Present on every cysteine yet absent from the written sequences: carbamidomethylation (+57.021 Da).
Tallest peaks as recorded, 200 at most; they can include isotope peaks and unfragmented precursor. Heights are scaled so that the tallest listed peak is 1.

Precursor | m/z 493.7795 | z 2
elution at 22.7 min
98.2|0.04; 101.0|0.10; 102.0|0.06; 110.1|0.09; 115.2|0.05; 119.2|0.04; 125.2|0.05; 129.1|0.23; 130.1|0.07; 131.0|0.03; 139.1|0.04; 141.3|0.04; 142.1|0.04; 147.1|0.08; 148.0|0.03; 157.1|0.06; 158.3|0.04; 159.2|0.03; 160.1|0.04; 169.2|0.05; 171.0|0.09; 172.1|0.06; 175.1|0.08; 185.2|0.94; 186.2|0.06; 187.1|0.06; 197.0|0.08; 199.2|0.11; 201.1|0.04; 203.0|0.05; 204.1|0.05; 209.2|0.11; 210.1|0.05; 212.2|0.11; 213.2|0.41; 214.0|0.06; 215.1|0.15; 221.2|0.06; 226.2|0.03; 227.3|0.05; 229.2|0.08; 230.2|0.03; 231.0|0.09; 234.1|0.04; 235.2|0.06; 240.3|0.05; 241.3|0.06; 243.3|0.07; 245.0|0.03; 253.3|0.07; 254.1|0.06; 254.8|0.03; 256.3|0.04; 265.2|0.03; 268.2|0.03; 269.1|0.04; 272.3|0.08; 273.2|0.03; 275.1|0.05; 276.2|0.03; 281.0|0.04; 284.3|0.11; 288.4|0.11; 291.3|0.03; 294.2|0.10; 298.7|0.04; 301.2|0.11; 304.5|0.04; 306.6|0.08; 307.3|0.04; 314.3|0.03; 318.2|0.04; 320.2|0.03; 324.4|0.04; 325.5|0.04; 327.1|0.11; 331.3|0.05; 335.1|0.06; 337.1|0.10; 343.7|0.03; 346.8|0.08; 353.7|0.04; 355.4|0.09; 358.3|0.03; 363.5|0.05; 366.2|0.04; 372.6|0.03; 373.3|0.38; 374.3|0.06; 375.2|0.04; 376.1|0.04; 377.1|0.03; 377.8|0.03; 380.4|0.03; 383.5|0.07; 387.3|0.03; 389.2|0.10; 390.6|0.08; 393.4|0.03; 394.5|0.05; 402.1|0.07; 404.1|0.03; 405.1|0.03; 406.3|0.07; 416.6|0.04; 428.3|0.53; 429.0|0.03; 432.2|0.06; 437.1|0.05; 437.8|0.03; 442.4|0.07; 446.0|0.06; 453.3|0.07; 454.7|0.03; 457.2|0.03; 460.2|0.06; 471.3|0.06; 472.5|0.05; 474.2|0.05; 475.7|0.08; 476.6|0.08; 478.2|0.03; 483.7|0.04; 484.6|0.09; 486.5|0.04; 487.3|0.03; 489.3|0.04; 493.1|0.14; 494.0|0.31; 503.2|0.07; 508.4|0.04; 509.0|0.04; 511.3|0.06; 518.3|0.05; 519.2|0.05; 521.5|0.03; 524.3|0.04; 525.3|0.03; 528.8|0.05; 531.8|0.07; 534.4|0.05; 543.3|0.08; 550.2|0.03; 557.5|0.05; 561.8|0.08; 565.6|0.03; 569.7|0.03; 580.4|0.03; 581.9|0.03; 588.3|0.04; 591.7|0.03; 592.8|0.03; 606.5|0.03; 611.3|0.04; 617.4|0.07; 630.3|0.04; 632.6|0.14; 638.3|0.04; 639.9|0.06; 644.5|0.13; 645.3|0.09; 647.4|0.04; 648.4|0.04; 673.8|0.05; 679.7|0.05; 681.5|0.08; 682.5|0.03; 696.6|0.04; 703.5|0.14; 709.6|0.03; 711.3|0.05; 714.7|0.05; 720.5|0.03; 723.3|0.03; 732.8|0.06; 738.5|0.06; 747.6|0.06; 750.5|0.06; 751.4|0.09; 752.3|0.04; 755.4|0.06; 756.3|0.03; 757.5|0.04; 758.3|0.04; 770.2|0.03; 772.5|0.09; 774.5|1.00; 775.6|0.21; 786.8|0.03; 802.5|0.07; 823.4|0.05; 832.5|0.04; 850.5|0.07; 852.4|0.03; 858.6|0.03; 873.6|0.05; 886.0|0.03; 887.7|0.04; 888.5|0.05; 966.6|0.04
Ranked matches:
* VIAAASTPEK (near certain)
PTMs: none | Molecular formula: C43H75N11O15 | Calculated monoisotopic mass: 985.5444 Da | Matched intensity: 24% | Bond coverage: 5 of 9 | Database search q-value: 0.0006 | Order not shown by the fragments: V1-I2, A5-T7, P8-E9
What each peak is:
147.1: y1
373.3: y3
703.5: y7
774.5: y8
213.2: b2
284.3: b3
355.4: b4
185.2: a2
256.3: a3
374.3: y3 iso1
775.6: y8 iso1

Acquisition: Protease for the digest: trypsin. Frag. method: HCD. MS2 resolution: low (0.5 m/z tolerance).